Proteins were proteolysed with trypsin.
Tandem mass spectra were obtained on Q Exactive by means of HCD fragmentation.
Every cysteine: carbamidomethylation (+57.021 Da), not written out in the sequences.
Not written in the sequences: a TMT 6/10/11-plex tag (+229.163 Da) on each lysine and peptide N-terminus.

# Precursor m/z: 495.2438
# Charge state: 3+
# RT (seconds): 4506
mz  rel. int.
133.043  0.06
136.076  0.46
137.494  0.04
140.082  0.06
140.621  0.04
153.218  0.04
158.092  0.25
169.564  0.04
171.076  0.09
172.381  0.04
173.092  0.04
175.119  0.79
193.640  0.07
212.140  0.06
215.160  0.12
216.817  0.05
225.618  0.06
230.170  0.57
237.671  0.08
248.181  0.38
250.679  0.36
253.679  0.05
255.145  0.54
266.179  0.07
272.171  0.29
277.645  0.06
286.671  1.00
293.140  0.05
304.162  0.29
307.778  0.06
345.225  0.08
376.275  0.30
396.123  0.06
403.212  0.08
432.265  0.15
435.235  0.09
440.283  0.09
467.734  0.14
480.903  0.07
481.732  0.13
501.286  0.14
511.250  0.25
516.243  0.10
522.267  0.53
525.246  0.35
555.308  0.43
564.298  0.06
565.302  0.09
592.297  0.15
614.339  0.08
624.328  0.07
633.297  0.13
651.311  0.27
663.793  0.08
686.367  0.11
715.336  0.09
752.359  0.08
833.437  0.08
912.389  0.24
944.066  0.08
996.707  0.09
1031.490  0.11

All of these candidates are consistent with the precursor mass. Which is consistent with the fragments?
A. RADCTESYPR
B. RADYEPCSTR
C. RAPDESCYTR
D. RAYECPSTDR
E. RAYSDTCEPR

Pick A, RADCTESYPR.

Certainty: very high, 99%
Assigned peaks: 175.119: y1, 272.171: y2, 435.235: y3, 522.267: y4, 651.311: y5, 752.359: y6, 912.389: y7, 193.640: b1++, 286.671: b3++, 481.732: b6++, 525.246: b7++, 158.092: y1-NH3, 255.145: y2-NH3, 633.297: y5-H2O, 440.283: b2-NH3, 555.308: b3-NH3, 715.336: b4-NH3, 516.243: b7-H2O++, 133.043: C(cam) immonium, 136.076: Y immonium, 230.170: whole tag